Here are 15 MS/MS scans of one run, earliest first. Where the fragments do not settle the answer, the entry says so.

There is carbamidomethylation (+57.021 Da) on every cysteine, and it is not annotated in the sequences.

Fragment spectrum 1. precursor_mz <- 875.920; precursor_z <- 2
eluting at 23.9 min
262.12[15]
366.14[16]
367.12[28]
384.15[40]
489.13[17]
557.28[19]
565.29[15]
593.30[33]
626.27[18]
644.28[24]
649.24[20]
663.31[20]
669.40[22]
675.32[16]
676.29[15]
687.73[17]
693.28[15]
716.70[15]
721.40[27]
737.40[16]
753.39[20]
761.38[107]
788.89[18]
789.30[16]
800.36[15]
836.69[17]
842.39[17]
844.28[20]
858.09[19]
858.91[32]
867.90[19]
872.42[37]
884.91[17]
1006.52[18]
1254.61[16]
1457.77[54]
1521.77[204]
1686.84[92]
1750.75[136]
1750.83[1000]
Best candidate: DNPGIM[Oxidation]TGEVKPEYGK
Confidence in the match: probable
Mods: oxidation on M6
Calculated mass: 1749.8244 Da
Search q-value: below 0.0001
Source protein: K(+)-insensitive pyrophosphate-energized proton pump (hppA, Q9A8J0)
Location: 559-574
Assigned peaks: b4-H2O at 366.14, b4-NH3 at 367.12, b4 at 384.15, y5 at 593.30, b6-H2O at 626.27, b6 at 644.28, y6 at 721.40, y14^2 at 761.38, y9 at 1006.52, y11 at 1254.61, y14-CH4SO at 1457.77, y14 at 1521.77, precursor at 1750.83

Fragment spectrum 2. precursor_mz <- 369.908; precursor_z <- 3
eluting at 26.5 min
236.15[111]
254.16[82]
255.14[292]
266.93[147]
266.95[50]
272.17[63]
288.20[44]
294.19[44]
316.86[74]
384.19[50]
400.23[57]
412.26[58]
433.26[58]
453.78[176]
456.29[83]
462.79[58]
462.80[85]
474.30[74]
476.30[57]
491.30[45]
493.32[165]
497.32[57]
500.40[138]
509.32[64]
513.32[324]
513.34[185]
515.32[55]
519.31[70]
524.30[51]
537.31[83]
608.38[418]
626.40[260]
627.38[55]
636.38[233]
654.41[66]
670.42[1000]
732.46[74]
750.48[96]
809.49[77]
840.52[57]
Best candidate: LAPRPVSVLR
Confidence in the match: likely
Assigned peaks: y2 at 288.20, y8-NH3^2 at 453.78, y4-H2O at 456.29, y4 at 474.30, y6 at 670.42, y7-NH3 at 809.49

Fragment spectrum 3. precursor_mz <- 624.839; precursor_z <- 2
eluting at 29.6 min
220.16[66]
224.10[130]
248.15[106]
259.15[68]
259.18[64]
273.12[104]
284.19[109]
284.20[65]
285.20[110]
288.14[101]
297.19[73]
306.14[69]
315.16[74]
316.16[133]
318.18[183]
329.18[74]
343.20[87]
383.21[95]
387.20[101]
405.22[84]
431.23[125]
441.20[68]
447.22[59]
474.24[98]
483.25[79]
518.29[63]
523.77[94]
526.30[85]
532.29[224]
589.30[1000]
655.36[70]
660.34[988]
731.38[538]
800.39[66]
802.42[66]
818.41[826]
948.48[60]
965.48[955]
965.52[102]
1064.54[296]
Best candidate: AIVFSAAGTAGQR
Confidence in the match: confident
Mods: none
Calculated mass: 1247.6622 Da
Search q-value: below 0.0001
Source protein: aldehyde dehydrogenase (NAD(+)) (CCNA_01274, A0A0H3C7Q9)
Location: 282-294
Assigned peaks: b3 at 284.19, internal-FSA at 306.14, y4 at 431.23, y10-H2O^2 at 474.24, y10^2 at 483.25, b5 at 518.29, y11-H2O^2 at 523.77, y5 at 532.29, y6 at 589.30, y7 at 660.34, y8 at 731.38, y9-H2O at 800.39, y9 at 818.41, y10 at 965.48, y11 at 1064.54

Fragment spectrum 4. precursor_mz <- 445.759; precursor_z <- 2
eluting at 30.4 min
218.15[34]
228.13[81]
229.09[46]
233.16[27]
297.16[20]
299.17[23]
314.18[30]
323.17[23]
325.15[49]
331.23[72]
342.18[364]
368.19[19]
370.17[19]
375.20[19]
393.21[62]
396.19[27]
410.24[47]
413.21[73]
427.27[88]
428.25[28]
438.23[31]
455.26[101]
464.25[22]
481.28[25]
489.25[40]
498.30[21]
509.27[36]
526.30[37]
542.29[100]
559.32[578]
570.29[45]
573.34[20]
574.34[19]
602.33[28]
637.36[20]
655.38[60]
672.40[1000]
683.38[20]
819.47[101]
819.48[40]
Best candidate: AFLNNIAK
Confidence in the match: confident
Mods: none
Calculated mass: 889.5022 Da
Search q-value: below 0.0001
Source protein: Host cell attachment protein (CCNA_02604, A0A0H3CAZ2)
Location: 64-71
Assigned peaks: y2 at 218.15, internal-LN at 228.13, internal-NN at 229.09, internal-NIA at 299.17, y3 at 331.23, internal-LNN at 342.18, internal-FLN at 375.20, y7^2 at 410.24, internal-NNIA at 413.21, y4-H2O at 427.27, y4-NH3 at 428.25, internal-LNNI at 455.26, internal-FLNN at 489.25, y5-NH3 at 542.29, y5 at 559.32, y6-NH3 at 655.38, y6 at 672.40, y7 at 819.47

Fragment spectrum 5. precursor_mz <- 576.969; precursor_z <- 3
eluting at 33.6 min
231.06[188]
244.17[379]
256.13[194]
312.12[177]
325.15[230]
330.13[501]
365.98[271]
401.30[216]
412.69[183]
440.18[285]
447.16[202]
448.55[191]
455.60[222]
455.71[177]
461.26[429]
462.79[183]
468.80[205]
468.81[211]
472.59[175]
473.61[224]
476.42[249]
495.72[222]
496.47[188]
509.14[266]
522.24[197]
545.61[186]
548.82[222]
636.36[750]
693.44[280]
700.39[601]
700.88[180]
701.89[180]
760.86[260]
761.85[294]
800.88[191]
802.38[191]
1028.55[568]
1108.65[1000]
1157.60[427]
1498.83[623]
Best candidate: DDVQYGDNRLPIVPK
Confidence in the match: probable
Mods: none
Calculated mass: 1727.8842 Da
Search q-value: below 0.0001
Source protein: TonB dependent receptor (CCNA_03615, A0A0H3CDK2)
Location: 569-583
Assigned peaks: b2 at 231.06, y2 at 244.17, b3-H2O at 312.12, b3 at 330.13, b4-H2O at 440.18, y8^2 at 468.80, y11^2 at 636.36, y12^2 at 700.39, y10 at 1108.65, y13 at 1498.83

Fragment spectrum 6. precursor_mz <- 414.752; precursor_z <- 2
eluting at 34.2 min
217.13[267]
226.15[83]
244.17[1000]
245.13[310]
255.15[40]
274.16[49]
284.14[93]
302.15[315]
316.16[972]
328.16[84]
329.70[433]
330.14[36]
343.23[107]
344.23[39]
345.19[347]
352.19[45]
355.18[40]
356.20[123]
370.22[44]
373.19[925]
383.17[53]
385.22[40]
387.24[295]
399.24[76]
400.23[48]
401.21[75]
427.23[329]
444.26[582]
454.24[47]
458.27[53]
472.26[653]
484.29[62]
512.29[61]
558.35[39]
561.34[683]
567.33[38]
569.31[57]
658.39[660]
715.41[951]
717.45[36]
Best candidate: IGPFAVPK
Confidence in the match: confident
Mods: none
Calculated mass: 827.4905 Da
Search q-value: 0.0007
Source protein: 3-oxoacyl-[acyl-carrier-protein] synthase 1 (CCNA_03835, A0A0H3CCM3)
Location: 127-134
Assigned peaks: y2-H2O at 226.15, y2 at 244.17, internal-GPF at 302.15, internal-PFA at 316.16, y6^2 at 329.70, y3 at 343.23, internal-GPFA at 373.19, internal-PFAVP at 512.29, y5 at 561.34, b6-H2O at 567.33, y6 at 658.39, y7 at 715.41

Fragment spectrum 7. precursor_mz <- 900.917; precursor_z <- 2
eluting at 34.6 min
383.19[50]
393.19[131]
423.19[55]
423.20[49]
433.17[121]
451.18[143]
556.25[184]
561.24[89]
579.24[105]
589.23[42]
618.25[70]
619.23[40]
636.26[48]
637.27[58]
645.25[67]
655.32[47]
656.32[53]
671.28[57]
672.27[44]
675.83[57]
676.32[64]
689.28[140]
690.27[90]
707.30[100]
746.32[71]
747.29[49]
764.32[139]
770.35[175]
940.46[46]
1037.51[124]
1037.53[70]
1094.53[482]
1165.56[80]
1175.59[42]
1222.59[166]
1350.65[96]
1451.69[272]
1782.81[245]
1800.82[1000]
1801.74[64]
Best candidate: GEYTQGAGPGIDVYSMR
Confidence in the match: confident
Mods: none
Calculated mass: 1799.8148 Da
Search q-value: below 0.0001
Source protein: methylmalonate-semialdehyde dehydrogenase (CoA acylating) (iolA, A0A0H3C960)
Location: 122-138
Assigned peaks: internal-PGID at 383.19, y3 at 393.19, a4 at 423.19, b4-H2O at 433.17, b4 at 451.18, y4 at 556.25, b5-H2O at 561.24, b5 at 579.24, b6-H2O at 618.25, b6-NH3 at 619.23, b6 at 636.26, y5 at 655.32, y13^2 at 675.83, b7-H2O at 689.28, b7-NH3 at 690.27, b7 at 707.30, b8-H2O at 746.32, b8-NH3 at 747.29, b8 at 764.32, y6 at 770.35, y8 at 940.46, y9 at 1037.51, y10 at 1094.53, y11 at 1165.56, y12 at 1222.59, y13 at 1350.65, y14 at 1451.69, precursor at 1800.82

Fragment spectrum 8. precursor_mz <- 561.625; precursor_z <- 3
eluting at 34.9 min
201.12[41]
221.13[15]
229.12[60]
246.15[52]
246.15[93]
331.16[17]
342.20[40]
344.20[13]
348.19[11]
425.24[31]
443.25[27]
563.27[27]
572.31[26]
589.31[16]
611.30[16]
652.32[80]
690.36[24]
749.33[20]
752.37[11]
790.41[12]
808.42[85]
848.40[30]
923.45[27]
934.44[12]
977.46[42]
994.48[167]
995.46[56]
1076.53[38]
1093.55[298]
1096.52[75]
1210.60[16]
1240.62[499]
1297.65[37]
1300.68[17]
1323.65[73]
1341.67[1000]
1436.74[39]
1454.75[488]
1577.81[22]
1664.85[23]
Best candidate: DLITFVADRPGHDAR
Confidence in the match: confident
Mods: none
Calculated mass: 1681.8536 Da
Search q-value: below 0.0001
Source protein: dTDP-glucose 4,6-dehydratase (rfbB, A0A0H3CDX1)
Location: 286-300
Assigned peaks: a2 at 201.12, b2 at 229.12, y2 at 246.15, b3 at 342.20, internal-TFV at 348.19, b4-H2O at 425.24, b4 at 443.25, b5-H2O at 572.31, y6 at 652.32, y7-H2O at 790.41, y7 at 808.42, y8 at 923.45, y9-NH3 at 977.46, y9 at 994.48, y10-NH3 at 1076.53, y10 at 1093.55, y11 at 1240.62, y12-H2O at 1323.65, y12 at 1341.67, y13-H2O at 1436.74, y13 at 1454.75

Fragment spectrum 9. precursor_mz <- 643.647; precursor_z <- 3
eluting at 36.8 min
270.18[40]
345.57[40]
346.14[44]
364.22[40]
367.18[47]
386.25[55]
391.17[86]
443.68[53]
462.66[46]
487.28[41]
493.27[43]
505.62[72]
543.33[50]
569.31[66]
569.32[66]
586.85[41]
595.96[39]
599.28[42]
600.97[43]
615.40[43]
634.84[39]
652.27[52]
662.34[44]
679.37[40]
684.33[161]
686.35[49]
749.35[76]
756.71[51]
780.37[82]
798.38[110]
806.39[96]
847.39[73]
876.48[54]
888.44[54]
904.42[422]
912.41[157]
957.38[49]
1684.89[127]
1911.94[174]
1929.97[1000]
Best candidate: YKGYGASANIGYDFGFAK
Confidence in the match: probable
Mods: none
Calculated mass: 1927.9105 Da
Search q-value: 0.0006
Source protein: TonB-dependent receptor (CCNA_02048, A0A0H3C9P0)
Location: 300-317
Assigned peaks: y5 at 569.31, y6 at 684.33, b8-H2O at 780.37, b8 at 798.38, y7 at 847.39, y8 at 904.42, b9 at 912.41

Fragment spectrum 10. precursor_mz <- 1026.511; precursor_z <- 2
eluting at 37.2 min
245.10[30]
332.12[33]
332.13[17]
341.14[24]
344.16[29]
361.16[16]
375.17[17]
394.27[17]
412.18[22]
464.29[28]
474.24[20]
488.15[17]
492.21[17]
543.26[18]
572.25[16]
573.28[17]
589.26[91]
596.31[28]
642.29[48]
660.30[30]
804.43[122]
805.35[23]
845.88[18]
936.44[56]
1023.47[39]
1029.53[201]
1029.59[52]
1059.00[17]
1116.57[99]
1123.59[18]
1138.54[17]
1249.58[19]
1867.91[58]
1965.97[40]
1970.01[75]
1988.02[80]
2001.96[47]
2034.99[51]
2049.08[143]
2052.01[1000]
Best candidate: SPM[Oxidation]VGTAYLSPQPGADAFVK
Confidence in the match: probable
Mods: oxidation on M3
Calculated mass: 2051.0034 Da
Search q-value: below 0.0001
Source protein: Biotin carboxyl carrier protein of acetyl-CoA carboxylase (CCNA_01960, A0A0H3C9I8)
Location: 99-118
Assigned peaks: b3 at 332.13, internal-PM[Oxidation]V at 344.16, y4 at 464.29, b6 at 589.26, b7-H2O at 642.29, b7 at 660.30, y8 at 804.43, b8-H2O at 805.35, b9 at 936.44, b10 at 1023.47, y10 at 1029.53, y11 at 1116.57, y18 at 1867.91, precursor at 2052.01

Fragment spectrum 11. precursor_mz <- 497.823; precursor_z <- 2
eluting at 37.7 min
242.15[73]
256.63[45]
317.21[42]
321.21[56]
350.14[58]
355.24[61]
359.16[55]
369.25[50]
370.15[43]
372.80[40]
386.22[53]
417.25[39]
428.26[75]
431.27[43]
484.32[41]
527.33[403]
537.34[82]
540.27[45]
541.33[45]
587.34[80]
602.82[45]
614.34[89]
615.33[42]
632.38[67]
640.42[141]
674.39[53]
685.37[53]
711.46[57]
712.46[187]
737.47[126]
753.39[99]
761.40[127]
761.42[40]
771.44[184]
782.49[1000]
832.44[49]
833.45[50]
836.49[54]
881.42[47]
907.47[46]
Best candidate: LVAALPALAR
Confidence in the match: probable
Mods: none
Calculated mass: 993.6335 Da
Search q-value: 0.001
Source protein: Uncharacterized RNA methyltransferase CC_1326 (CC_1326, Q9A8M7)
Location: 154-163
Assigned peaks: internal-VAA at 242.15, b4 at 355.24, y5 at 527.33, y6 at 640.42, y7 at 711.46, y8 at 782.49

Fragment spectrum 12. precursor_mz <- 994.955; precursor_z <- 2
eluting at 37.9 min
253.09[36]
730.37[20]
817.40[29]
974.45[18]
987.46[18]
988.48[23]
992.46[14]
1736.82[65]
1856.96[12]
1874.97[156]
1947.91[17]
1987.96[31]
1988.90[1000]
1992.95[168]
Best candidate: HDPGGEADFFVSPETLDR
Confidence in the match: possible
Assigned peaks: b2 at 253.09, y6 at 730.37, y7 at 817.40, y16 at 1736.82, precursor at 1988.90

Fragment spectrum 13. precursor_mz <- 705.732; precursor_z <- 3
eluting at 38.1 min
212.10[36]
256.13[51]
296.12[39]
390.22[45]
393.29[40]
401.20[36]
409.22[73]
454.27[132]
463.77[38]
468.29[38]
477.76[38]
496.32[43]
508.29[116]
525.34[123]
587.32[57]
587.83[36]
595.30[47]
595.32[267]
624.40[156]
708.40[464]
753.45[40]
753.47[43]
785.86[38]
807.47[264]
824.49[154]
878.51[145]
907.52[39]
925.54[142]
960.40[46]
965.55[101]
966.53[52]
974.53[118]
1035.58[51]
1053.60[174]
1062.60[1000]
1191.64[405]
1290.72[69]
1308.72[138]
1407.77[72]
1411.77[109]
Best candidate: KSPIVVEATQPSAVLSVAYR
Confidence in the match: confident
Mods: none
Calculated mass: 2114.1736 Da
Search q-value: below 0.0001
Source protein: Putative outer membrane protein CC_0351 (CC_0351, Q9AB80)
Location: 234-253
Assigned peaks: internal-PSA at 256.13, internal-VEAT at 401.20, y3 at 409.22, b9-H2O^2 at 454.27, y4 at 508.29, b5 at 525.34, y11-NH3^2 at 587.32, y5 at 595.32, b6 at 624.40, y6 at 708.40, b7 at 753.45, y7 at 807.47, b8 at 824.49, y8 at 878.51, b9-H2O at 907.52, b9 at 925.54, y9 at 965.55, b10-H2O at 1035.58, b10 at 1053.60, y10 at 1062.60, b13-H2O at 1290.72, b13 at 1308.72, b14 at 1407.77

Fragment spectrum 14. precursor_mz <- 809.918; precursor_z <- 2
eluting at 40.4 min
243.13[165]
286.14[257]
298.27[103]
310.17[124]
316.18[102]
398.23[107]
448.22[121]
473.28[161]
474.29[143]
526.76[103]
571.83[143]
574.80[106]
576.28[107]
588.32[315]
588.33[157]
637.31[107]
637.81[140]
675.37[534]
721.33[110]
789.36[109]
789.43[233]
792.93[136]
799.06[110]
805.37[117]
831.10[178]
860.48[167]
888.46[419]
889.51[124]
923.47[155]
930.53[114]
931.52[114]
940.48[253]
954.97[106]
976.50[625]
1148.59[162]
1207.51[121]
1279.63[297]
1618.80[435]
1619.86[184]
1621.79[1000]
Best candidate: DLLETASTSIDQVAR
Confidence in the match: probable
Mods: none
Calculated mass: 1617.8210 Da
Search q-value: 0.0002
Source protein: AraC-family transcription regulator FtrA (ftrA, A0A0H3CCD4)
Location: 274-288
Assigned peaks: y4 at 473.28, y11^2 at 574.80, y5 at 588.32, y9 at 976.50, y11 at 1148.59

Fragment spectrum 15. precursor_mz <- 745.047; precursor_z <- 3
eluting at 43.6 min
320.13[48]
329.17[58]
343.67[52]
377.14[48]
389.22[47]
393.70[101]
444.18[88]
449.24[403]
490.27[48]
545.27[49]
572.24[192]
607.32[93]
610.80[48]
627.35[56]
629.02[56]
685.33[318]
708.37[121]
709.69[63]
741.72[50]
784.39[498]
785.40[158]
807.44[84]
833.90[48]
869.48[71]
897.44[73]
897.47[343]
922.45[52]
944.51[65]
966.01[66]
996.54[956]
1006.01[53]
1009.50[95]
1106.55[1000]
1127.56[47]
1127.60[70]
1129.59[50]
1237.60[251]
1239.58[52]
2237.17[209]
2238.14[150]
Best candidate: RDGDQIVLVMPSDVTFAVDR
Confidence in the match: confident
Mods: none
Calculated mass: 2232.1209 Da
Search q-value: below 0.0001
Source protein: OmpA family protein (CA606_14370, A0A290MU94)
Location: 106-125
Assigned peaks: y3 at 389.22, b4 at 444.18, b8^2 at 449.24, b9-NH3^2 at 490.27, y10-NH3^2 at 545.27, b5 at 572.24, y5 at 607.32, y11-NH3^2 at 610.80, b6 at 685.33, y6 at 708.37, b7 at 784.39, y7 at 807.44, a8 at 869.48, b8 at 897.47, y8 at 922.45, b9 at 996.54, y9 at 1009.50, y10 at 1106.55, b10 at 1127.60, y11 at 1237.60

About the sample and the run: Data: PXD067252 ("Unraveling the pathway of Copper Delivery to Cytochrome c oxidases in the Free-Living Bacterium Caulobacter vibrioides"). Organism: Caulobacter vibrioides NA1000. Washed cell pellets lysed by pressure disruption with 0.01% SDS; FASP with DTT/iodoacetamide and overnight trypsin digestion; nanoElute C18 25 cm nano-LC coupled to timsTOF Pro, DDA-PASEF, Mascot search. Experimental condition: strain: NA1000; material: whole cells. The digestion used trypsin. MS used: timsTOF Pro.